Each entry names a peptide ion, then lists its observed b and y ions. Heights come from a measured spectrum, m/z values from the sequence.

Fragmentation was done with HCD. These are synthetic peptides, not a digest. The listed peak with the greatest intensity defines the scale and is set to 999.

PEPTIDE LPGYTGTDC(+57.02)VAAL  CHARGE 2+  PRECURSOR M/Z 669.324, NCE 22
- 132.102 (261) (y1)
- 203.139 (999) (y2)
- 274.176 (226) (y3)
- 431.229 (242) (b4)
- 1064.472 (275) (b10)
- 1135.509 (259) (b11)

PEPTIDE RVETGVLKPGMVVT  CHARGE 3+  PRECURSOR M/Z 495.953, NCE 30
- 120.066 (834) (y1)
- 219.134 (207) (y2)
- 486.267 (54) (b4)
- 519.309 (121) (b10²⁺)
- 543.289 (144) (b5)
- 584.829 (407) (b11²⁺)
- 634.363 (999) (b12²⁺)
- 642.357 (471) (b6)
- 683.897 (292) (b13²⁺)
- 755.441 (921) (b7)
- 883.536 (474) (b8)

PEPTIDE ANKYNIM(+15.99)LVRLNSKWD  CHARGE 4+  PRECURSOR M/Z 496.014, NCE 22
- 134.045 (199) (y1)
- 186.087 (105) (b2)
- 296.148 (50) (b5²⁺)
- 320.124 (97) (y2)
- 352.690 (84) (b6²⁺)
- 377.549 (53) (y9³⁺)
- 426.208 (85) (b7²⁺)
- 426.561 (110) (y10³⁺)
- 459.743 (53) (y7²⁺)
- 464.255 (242) (y11³⁺)
- 509.277 (243) (y8²⁺)
- 556.624 (41) (y13³⁺)
- 565.819 (757) (y9²⁺)
- 591.289 (345) (b5)
- 599.322 (602) (y14³⁺)
- 637.337 (999) (y15³⁺)
- 639.337 (964) (y10²⁺)
- 695.879 (63) (y11²⁺)
- 704.373 (114) (b6)
- 752.901 (53) (y12²⁺)
- 834.432 (67) (y13²⁺)

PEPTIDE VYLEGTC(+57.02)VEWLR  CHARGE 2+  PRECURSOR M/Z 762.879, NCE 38
- 175.119 (340) (y1)
- 263.139 (920) (b2)
- 288.203 (119) (y2)
- 376.223 (76) (b3)
- 431.716 (14) (y6²⁺)
- 474.282 (353) (y3)
- 505.266 (16) (b4)
- 603.325 (257) (y4)
- 702.393 (195) (y5)
- 862.424 (284) (y6)
- 963.472 (179) (y7)
- 1020.493 (999) (y8)
- 1149.536 (721) (y9)
- 1262.620 (462) (y10)
- 1425.683 (50) (y11)

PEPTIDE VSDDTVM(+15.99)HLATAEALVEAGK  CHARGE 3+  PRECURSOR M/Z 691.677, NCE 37
- 147.113 (420) (y1)
- 187.108 (712) (b2)
- 204.134 (758) (y2)
- 275.171 (999) (y3)
- 302.135 (158) (b3)
- 404.214 (842) (y4)
- 417.162 (52) (b4)
- 451.190 (39) (b8²⁺)
- 503.282 (611) (y5)
- 518.209 (92) (b5)
- 616.366 (296) (y6)
- 655.359 (180) (y13²⁺)
- 687.404 (365) (y7)
- 728.877 (46) (y14²⁺)
- 816.446 (237) (y8)
- 828.935 (45) (y16²⁺)
- 935.449 (64) (b18²⁺)
- 988.531 (232) (y10)
- 1059.568 (530) (y11)
- 1172.652 (193) (y12)
- 1309.711 (167) (y13)